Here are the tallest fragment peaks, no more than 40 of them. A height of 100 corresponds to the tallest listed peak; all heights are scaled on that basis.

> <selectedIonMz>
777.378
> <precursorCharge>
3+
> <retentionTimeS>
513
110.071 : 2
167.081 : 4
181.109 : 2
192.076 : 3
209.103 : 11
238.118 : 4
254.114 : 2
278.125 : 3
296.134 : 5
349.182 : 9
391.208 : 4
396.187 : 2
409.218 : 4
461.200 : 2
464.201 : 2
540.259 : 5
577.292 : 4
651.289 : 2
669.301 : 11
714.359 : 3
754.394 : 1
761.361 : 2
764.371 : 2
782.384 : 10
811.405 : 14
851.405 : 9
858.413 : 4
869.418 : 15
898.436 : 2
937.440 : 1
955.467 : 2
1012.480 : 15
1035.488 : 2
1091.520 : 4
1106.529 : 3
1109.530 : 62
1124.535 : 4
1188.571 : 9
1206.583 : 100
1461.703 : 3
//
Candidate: AHSLMELSPSAPPGGSPHLDSSR (secure)
PTMs: none | Elemental formula: C98H156N30O34S | Theoretical neutral mass: 2329.1121 Da | Bond coverage: 14 of 22 | Observed mass: 2329.112 Da | Order not fixed by the main ion series: A1-H2, P9-A11, P17-H18, L19-D20, S21-R23
Annotated peaks: y12 1206.58; y11 1109.53; b8 869.42; y10 1012.48; y7 811.41; b6 669.30; b2 209.10; b7 782.38; b8-18 851.41; y3 349.18; y12-18 1188.57; b3 296.13; b5 540.26; b4 409.22; b4-18 391.21; b11 1124.54; y5 577.29; y11-18 1091.52; y15 1461.70; b11-18 1106.53; b3-18 278.13; b10-18 1035.49; internal PPGGS 396.19; Imm-H 110.07; a2 181.11; b6-18 651.29; y8 898.44; b7-18 764.37; a7 754.39; y9-18 937.44

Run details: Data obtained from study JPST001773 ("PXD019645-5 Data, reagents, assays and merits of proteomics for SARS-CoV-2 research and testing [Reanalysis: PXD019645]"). For digestion, trypsin was used. Instrument of acquisition: Orbitrap Fusion Lumos.